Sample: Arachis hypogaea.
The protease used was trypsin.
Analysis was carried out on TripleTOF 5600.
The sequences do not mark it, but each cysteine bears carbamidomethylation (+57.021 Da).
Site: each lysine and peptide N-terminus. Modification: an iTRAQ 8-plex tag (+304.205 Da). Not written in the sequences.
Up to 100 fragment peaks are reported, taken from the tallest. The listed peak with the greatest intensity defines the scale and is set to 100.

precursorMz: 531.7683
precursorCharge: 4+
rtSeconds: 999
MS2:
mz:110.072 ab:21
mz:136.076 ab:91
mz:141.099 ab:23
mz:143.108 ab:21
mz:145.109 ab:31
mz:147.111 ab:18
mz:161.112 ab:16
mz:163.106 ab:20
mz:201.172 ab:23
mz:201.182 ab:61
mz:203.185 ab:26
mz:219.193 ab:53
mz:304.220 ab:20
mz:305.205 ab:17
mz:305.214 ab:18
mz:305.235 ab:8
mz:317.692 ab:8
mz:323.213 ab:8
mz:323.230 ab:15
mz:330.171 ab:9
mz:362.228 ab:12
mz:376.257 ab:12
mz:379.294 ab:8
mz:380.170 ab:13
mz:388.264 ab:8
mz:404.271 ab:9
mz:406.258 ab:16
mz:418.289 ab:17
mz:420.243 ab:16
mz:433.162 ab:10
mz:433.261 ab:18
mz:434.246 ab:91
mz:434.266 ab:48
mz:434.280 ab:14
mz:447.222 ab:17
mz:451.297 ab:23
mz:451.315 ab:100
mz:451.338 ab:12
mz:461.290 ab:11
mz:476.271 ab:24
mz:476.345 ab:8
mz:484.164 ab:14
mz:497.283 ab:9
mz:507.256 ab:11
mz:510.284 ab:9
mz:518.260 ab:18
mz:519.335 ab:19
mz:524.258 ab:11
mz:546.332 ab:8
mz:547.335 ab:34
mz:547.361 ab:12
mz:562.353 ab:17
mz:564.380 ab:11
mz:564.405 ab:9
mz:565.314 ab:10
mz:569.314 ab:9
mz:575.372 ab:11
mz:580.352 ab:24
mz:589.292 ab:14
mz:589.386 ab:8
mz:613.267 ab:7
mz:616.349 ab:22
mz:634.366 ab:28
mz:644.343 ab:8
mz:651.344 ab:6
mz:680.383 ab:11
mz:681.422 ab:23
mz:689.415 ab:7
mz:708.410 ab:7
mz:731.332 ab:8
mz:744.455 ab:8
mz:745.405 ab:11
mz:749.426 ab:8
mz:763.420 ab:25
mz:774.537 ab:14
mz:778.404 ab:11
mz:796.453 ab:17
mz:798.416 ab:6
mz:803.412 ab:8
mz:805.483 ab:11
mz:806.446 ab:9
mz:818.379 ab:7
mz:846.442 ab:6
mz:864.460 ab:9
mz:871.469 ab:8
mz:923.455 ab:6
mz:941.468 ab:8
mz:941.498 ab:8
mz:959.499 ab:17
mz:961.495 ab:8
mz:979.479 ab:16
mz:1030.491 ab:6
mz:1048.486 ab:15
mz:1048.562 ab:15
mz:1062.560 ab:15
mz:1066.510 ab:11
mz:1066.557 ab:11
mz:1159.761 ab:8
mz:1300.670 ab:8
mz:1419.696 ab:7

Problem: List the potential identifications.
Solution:
1) ELSETDSVYDTEK, 99%

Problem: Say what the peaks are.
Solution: 451.315 [y1], 580.352 [y2], 959.499 [y5], 434.246 [b1], 547.335 [b2], 634.366 [b3], 763.420 [b4], 864.460 [b5], 979.479 [b6], 1066.510 [b7], 562.353 [y2-H2O], 941.468 [y5-H2O], 616.349 [b3-H2O], 745.405 [b4-H2O], 846.442 [b5-H2O], 1048.486 [b7-H2O], 406.258 [a1], 519.335 [a2], 136.076 [Y immonium]

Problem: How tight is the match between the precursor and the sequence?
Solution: That is an error of -13.7 ppm, since the calculated m/z is 531.7756.

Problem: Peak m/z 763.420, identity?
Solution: That peak, m/z 763.420, is b4: the first 4 residues (ELSE), charge 1+.

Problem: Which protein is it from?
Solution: RuBisCO large subunit-binding protein subunit alpha (Ahy_A03g016918, A0A445E4X3), residues 468 to 480 (other genes whose proteins hold it: 1).